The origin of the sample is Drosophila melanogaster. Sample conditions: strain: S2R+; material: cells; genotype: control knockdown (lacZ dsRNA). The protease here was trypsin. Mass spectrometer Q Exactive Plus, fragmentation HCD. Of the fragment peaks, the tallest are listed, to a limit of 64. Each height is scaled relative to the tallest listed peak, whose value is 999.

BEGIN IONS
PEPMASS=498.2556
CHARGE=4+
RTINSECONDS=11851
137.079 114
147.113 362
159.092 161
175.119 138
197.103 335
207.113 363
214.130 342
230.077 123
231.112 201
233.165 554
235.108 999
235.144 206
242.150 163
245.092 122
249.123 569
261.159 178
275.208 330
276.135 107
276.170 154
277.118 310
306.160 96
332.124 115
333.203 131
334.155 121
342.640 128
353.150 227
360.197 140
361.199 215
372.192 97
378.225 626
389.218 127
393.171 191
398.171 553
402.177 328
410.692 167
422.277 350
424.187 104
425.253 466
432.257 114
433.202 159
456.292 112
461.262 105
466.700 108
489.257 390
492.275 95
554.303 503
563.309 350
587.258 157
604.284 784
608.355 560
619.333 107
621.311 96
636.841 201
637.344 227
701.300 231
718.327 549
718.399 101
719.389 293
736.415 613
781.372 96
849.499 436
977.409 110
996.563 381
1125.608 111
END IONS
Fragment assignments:
147.113,y1+
275.208,y2+
422.277,y3+
608.355,y4+
736.415,y5+
849.499,y6+
425.253,y6++
996.563,y7+
1125.608,y8+
563.309,y8++
636.841,y9++
214.130,b2+
361.199,b3+
489.257,b4+
604.284,b5+
718.327,b6+
433.202,b7++
719.389,y5-NH3+
360.197,y5-NH3++
554.303,y8-H2O++
197.103,b2-NH3+
587.258,b5-NH3+
701.300,b6-NH3+
977.409,b8-NH3+
333.203,a3+
461.262,a4+
230.077,int DN
233.165,int FL-CO
242.150,int LQ
249.123,int FE-CO
261.159,int FL
276.135,int FQ
276.170,int FK
277.118,int FE
306.160,int WF-CO
334.155,int WF
389.218,int FLQ
424.187,int FEF
159.092,imm(W)
637.344,y9++ iso1
Ranked matches: {"GRFQDNFEFLQWFKK": 0.99}
Modified residues: none; Mass error: +1.8 ppm; Share of listed intensity explained: 68%; Cleavages seen: 13 of 14; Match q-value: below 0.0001